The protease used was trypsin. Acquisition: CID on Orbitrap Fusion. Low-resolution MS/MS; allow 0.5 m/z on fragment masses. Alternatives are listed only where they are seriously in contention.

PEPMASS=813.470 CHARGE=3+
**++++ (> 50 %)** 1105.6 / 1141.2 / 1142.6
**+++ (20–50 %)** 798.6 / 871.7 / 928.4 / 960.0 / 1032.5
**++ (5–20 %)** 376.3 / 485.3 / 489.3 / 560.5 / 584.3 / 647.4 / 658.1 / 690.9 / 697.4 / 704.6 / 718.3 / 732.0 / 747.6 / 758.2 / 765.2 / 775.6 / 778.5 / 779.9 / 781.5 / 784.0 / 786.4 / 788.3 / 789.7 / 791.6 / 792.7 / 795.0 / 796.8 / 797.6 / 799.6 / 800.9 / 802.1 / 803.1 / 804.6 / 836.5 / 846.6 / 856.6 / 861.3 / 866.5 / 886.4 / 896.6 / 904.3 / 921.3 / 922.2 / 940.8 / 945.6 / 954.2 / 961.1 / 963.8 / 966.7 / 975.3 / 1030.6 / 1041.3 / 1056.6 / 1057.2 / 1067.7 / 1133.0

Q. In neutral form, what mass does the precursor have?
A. 2437.388 Da; that is (m/z − 1.00728) times 3.

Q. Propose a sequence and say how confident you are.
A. [TMT6plex]-PWALTFSYGRALQASALK[TMT6plex] (confidence 99%)

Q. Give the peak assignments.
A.
mz,ion
376.3,y1
489.3,y2
560.5,y3
647.4,y4
718.3,y5
846.6,y6
960.0,y7
1030.6,y8
747.6,y12++
871.7,y14++
928.4,y15++
963.8,y16++
1056.6,y17++
584.3,b3
697.4,b4
798.6,b5
945.6,b6
861.3,b13++
896.6,b14++
966.7,b16-H2O++
485.3,a2
1032.5,b7 or b17++
799.6,b5 13C
961.1,y7 13C

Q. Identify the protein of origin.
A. Fructose-bisphosphate aldolase A (ALDOA, P04075), residues 295 to 312.